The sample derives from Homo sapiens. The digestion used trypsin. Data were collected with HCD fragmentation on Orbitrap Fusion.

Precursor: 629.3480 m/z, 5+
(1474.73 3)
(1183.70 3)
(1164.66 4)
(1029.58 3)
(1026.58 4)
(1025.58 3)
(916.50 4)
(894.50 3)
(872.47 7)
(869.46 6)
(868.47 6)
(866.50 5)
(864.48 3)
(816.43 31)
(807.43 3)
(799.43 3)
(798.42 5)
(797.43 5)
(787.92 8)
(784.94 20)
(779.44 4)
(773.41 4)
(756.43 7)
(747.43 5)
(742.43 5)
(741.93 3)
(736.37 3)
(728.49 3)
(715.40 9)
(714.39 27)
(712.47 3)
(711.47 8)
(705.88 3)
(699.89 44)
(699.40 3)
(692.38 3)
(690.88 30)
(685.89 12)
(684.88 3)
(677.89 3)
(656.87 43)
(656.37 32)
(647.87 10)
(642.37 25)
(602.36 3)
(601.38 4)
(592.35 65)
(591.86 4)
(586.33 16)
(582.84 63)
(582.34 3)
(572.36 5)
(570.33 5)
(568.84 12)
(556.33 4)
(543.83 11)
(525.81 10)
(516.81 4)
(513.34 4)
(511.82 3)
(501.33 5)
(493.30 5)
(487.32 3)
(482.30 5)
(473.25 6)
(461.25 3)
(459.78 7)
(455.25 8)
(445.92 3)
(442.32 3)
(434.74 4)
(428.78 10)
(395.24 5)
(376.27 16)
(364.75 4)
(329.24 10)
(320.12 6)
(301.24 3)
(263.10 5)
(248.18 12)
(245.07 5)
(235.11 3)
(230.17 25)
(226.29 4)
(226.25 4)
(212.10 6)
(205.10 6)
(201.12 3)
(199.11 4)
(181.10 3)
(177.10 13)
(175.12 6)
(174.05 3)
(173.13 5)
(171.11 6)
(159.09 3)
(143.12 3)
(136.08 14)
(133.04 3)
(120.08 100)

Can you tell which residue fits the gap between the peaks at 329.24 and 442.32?
The residue matching the gap of 113.08 is leucine or isoleucine (L/I), residue mass 113.08.

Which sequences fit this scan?
[TMT6plex]-VLRPPGGGSNFSLGFDEPTEQPVRK[TMT6plex], almost certain

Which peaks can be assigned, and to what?
120.08 is imm(F), 143.12 is internal LG-CO, 171.11 is internal LG, 173.13 is internal SL-CO, 177.10 is internal GF-CO, 181.10 is internal PT-H2O, 199.11 is internal PT, 201.12 is internal SL, 205.10 is internal GF, 212.10 is internal PGG, 230.17 is cleaved tag, 235.11 is internal FS, 245.07 is internal DE, 263.10 is internal FD, 301.24 is a1, 320.12 is internal GFD, 329.24 is b1, 364.75 is y4++, 376.27 is y1, 395.24 is y8+++, 428.78 is y5++, 442.32 is b2, 482.30 is b8++, 493.30 is y6++, 516.81 is b9-H2O++, 525.81 is b9++, 543.83 is y7++, 582.84 is b10++, 592.35 is y8++, 656.37 is b11++, 656.87 is y9++, 690.88 is b12-H2O++, 699.89 is b12++, 705.88 is y10-NH3++, 711.47 is y4-NH3, 714.39 is y10++, 728.49 is y4, 747.43 is b13-H2O++, 756.43 is b13++, 784.94 is b14++, 787.92 is y11++, 807.43 is y12-H2O++, 816.43 is y12++, 916.50 is y14++, 1164.66 is b10, 1183.70 is y8

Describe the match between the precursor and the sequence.
That is an error of +1.9 ppm, since the calculated m/z is 629.3468.